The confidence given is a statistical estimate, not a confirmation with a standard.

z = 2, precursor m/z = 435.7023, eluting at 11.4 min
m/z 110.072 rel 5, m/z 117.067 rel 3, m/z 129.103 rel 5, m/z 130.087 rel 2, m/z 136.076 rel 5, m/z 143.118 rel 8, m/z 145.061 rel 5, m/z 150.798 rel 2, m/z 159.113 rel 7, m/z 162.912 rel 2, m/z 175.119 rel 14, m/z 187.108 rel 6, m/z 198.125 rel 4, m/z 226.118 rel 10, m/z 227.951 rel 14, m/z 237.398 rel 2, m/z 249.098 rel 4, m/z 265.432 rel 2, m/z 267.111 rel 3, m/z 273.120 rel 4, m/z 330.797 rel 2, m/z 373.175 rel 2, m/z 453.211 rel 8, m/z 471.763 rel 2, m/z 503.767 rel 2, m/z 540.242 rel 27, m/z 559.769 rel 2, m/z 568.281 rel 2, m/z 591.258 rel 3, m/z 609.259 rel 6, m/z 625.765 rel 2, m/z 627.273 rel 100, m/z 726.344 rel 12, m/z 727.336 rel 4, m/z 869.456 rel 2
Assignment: GSVSSYDR
Chance of being right: 99%
PTMs: none; Chemical formula: C35H55N11O15; Theoretical neutral mass: 869.3879 Da; Mass error: +2.5 ppm; Share of listed intensity explained: 74%
Fragment assignments:
* 627.273 = y5+
* 540.242 = y4+
* 175.119 = y1+
* 726.344 = y6+
* 226.118 = b3-H2O+
* 453.211 = y3+
* 159.113 = int. SV-CO
* 609.259 = y5-H2O+
* 187.108 = int. SV
* 145.061 = b2+
* 136.076 = immonium Y
* 273.120 = y2-NH3+
* 117.067 = a2+

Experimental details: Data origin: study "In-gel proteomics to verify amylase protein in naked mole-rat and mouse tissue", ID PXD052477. The study covers Mus musculus and Heterocephalus glaber. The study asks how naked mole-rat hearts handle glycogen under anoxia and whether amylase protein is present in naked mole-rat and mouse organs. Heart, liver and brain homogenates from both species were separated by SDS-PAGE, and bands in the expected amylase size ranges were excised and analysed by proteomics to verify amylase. Enzyme: trypsin. The peptide ions were fragmented by HCD; the mass spectrometer was Orbitrap Exploris 480.